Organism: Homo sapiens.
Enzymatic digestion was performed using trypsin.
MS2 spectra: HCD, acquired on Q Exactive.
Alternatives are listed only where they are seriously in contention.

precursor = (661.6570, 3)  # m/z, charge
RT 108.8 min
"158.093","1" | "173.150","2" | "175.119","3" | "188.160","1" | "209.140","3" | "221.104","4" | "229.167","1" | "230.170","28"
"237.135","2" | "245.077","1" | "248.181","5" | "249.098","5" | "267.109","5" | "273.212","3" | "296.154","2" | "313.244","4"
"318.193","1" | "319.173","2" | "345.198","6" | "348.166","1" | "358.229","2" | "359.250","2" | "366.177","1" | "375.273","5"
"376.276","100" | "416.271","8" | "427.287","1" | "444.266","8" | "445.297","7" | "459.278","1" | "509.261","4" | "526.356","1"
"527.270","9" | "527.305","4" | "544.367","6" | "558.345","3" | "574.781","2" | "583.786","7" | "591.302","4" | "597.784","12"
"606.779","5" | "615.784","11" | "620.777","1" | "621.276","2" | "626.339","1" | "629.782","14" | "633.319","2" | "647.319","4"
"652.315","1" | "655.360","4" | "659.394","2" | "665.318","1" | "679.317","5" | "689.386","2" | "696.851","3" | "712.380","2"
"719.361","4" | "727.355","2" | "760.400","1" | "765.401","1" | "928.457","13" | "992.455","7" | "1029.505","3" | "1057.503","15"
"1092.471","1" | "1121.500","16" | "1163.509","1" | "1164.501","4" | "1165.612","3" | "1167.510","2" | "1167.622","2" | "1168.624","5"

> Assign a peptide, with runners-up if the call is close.
[+229.1629]-DVM[+15.9949]QGTDEHVVC[+47.9847]K[+229.1629], probable, 90%

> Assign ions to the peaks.
y1 (376.276) | y2 (527.270) | y3 (626.339) | b1 (345.198) | b2 (444.266) | b3 (591.302) | b4 (719.361) | b7 (992.455) | b8 (1121.500) | b9^2 (629.782) | b10^2 (679.317) | y1-NH3 (359.250) | y2-H2O (509.261) | b3-CH4SO (527.305) | b4-CH4SO (655.360) | b5-CH4SO (712.380) | b7-CH4SO (928.457) | b8-CH4SO (1057.503) | b9-H2O^2 (620.777) | a2 (416.271) | HV-CO internal (209.140) | HV internal (237.135) | DE internal (245.077) | EH-H2O internal (249.098) | EH internal (267.109) | EHV-H2O internal (348.166) | EHV internal (366.177) | intact tag (230.170)

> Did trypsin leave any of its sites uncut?
No.